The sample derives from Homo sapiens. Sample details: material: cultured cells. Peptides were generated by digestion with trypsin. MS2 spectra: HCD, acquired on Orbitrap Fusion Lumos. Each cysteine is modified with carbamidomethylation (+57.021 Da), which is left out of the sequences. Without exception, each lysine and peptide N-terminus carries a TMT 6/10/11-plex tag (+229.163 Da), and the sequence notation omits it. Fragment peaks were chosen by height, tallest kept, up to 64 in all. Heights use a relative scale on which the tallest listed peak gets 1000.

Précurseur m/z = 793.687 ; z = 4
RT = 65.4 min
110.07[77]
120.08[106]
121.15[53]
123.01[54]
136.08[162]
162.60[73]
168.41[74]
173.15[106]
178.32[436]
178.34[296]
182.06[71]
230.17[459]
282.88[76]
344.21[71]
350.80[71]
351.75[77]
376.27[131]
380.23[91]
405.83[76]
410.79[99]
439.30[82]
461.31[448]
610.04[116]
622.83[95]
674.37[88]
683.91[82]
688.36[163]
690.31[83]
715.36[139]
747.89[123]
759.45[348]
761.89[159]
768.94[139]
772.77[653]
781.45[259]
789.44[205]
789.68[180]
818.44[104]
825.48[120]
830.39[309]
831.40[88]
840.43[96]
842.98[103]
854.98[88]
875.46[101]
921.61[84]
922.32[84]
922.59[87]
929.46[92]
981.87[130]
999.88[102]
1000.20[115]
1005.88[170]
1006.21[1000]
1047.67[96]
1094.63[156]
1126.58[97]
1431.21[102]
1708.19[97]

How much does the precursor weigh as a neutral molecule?
Evaluating 4 × (m/z − 1.00728) gives 3170.719 Da.

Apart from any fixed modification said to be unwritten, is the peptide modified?
No modifications to list.

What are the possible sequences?
NQQDDGKMFIGGLSWDTSKK
Posterior probability: 0.99

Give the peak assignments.
376.27 (y1), 410.79 (y3^2+), 921.61 (y4), 461.31 (y4^2+), 768.94 (y10^2+), 825.48 (y11^2+), 781.45 (y15^3+), 344.21 (b1), 715.36 (b4), 830.39 (b5), 622.83 (b7^2+), 688.36 (b8^2+), 761.89 (b9^2+), 818.44 (b10^2+), 875.46 (b12^2+), 789.44 (prec-NH3^4+), 120.08 (immonium F), 230.17 (intact tag)

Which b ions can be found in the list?
b1, b4, b5, b7, b8, b9, b10 and b12.